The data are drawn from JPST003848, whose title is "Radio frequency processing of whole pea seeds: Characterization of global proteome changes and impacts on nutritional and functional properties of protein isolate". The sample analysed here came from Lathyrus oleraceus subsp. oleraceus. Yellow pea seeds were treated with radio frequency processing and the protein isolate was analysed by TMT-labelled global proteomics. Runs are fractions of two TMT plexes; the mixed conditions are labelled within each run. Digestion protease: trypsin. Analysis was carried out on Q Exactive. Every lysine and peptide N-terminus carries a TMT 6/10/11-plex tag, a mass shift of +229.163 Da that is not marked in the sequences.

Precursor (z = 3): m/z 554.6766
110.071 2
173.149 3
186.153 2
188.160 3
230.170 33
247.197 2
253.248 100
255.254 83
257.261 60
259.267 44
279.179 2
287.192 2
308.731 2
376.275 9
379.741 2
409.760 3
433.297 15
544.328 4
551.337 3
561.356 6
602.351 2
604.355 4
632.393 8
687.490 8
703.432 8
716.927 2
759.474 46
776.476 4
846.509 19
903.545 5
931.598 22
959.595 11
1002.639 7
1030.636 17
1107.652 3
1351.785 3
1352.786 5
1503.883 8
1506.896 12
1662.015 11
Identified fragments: 376.275: y1; 433.297: y2; 561.356: y3; 632.393: y4; 703.432: y5; 903.545: y7; 287.192: b1; 759.474: b3; 846.509: b4; 959.595: b5; 1030.636: b6; 551.337: b7(2+); 544.328: y3-NH3; 931.598: a5; 1002.639: a6; 1662.015: parent; 230.170: intact tag
Putative peptide: GKDSIAAQGK
Reliability: confident, 99%
Alternatives: nothing close
Formula: C64[13C]12H131N16[15N]3O21
Calculated mass: 1661.0081 Da
Intensity explained: 39%
Bonds covered: 8 of 9
Measured neutral mass: 1661.008 Da
Residues whose order the peaks leave open: K2-D3